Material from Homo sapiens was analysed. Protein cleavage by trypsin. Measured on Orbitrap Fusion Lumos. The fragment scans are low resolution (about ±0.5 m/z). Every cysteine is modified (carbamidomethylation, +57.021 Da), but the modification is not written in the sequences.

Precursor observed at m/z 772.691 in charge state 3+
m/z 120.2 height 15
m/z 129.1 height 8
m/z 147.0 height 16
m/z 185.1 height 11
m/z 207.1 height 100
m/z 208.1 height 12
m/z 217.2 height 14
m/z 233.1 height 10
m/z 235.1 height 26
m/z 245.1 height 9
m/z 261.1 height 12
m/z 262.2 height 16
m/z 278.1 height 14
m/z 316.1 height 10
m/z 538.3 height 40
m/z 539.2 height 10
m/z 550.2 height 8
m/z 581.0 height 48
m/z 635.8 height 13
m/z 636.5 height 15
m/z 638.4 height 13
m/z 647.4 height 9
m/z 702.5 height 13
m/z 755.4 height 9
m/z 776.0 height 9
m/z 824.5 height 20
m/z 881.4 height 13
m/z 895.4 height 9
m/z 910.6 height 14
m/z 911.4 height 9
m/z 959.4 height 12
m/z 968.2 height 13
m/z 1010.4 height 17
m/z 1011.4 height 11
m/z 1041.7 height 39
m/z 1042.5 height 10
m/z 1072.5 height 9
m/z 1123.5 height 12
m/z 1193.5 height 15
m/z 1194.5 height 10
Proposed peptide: SFFDLRDPSQIDNNEPYMK
ID confidence: high, 99%
Molecular formula: C102H150N26O34S
Monoisotopic mass: 2315.0528 Da
Matched intensity: 64%
From protein: Eukaryotic translation initiation factor 3 subunit I (EIF3I, Q13347)
Neutral mass: 2315.051 Da
Cleavage: one end was not made by the enzyme
Labelled peaks: 120.2 [Imm-F] | 129.1 [y1-H2O] | 147.0 [y1] | 207.1 [a2] | 235.1 [b2] | 261.1 [y2-NH3] | 278.1 [y2] | 538.3 [y4] | 539.2 [y4 isotope] | 702.5 [b12-H2O++] | 776.0 [y13++] | 881.4 [b7] | 895.4 [y7] | 910.6 [y15++] | 959.4 [y16-NH3++ or y16-H2O++] | 968.2 [y16++] | 1010.4 [y8] | 1011.4 [y8 isotope] | 1041.7 [y17++] | 1123.5 [y9] | 1193.5 [b10] | 1194.5 [b10 isotope]